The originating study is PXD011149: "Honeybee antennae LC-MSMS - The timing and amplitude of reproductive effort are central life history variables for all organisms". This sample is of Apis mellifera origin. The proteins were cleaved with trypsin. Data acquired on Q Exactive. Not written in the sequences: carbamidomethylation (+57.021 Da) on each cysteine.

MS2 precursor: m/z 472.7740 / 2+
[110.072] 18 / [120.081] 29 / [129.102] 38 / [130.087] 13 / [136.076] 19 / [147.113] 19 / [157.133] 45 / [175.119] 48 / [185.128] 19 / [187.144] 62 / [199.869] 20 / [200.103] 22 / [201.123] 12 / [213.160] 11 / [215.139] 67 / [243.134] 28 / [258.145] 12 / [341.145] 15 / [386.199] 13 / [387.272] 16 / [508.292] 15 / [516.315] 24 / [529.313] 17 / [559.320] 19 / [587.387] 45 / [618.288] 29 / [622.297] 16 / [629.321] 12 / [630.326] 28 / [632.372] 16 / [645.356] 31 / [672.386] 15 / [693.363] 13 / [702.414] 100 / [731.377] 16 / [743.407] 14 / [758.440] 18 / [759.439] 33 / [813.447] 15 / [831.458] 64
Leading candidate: LEDTVLVR
Match probability: 98%
Modifications: none; Error: -0.4 ppm; Intensity explained: 36%; Bonds covered: 5 of 7; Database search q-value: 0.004; Protein's organism: Apis mellifera; Observed mass: 943.533 Da
Fragment annotation: 175.119 is y1, 215.139 is a2, 243.134 is b2, 387.272 is y3, 587.387 is y5, 702.414 is y6, 813.447 is y7-H2O, 831.458 is y7